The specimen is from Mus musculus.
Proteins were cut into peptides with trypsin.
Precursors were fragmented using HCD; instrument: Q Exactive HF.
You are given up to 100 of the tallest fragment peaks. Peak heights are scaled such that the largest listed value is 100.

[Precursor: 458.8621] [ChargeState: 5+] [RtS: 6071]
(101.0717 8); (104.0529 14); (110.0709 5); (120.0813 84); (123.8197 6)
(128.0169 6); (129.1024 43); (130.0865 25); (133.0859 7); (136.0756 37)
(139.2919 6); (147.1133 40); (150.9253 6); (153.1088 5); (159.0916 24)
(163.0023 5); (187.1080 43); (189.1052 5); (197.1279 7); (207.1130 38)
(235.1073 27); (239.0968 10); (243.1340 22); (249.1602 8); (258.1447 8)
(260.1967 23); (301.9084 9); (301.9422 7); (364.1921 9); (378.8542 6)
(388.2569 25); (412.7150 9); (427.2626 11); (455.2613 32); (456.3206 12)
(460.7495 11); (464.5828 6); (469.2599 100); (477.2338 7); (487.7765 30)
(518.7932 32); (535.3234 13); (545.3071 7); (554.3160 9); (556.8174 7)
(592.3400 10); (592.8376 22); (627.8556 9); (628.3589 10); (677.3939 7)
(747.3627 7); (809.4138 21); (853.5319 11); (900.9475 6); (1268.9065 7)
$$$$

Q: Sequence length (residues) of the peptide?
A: Peptide length = 20 residues.

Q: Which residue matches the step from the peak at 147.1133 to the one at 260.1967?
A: The spacing comes out at 113.0834. That corresponds to leucine or isoleucine (L/I), residue mass 113.0841.

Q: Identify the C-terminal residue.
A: K = lysine.

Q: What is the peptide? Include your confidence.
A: {"KPEERSPLVAAMQHFLPVLK": "secure"}

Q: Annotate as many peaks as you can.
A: b8^2 = 469.26, imm F = 120.08, y1-H2O = 129.10, y1 = 147.11, parent-H2O^5 = 455.26, b9^2 = 518.79, y1-NH3 = 130.09, y2 = 260.20, b6^3 = 243.13, imm M = 104.05, y4 = 456.32, y7 = 853.53, b8-NH3^2 = 460.75, y7^2 = 427.26, y11^2 isotope = 628.36, y10^2 = 592.34, y11^2 = 627.86, b6^2 = 364.19, b7^2 = 412.72, b10^2 = 554.32, imm Q = 101.07, internal-PV = 197.13, y12^2 = 677.39, b10-H2O^2 = 545.31, y9^2 = 556.82, imm H = 110.07

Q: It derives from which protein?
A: Importin-7 (Ipo7, Q9EPL8), residues 163 to 182.

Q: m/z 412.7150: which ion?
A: That's b7^2 at m/z 412.7150, in other words the first 7 residues (KPEERSP), charge 2+.

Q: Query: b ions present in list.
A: b6, b7, b8, b9 and b10.

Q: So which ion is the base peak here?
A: m/z 469.2599 represents b8^2, namely the first 8 residues (KPEERSPL), charge 2+.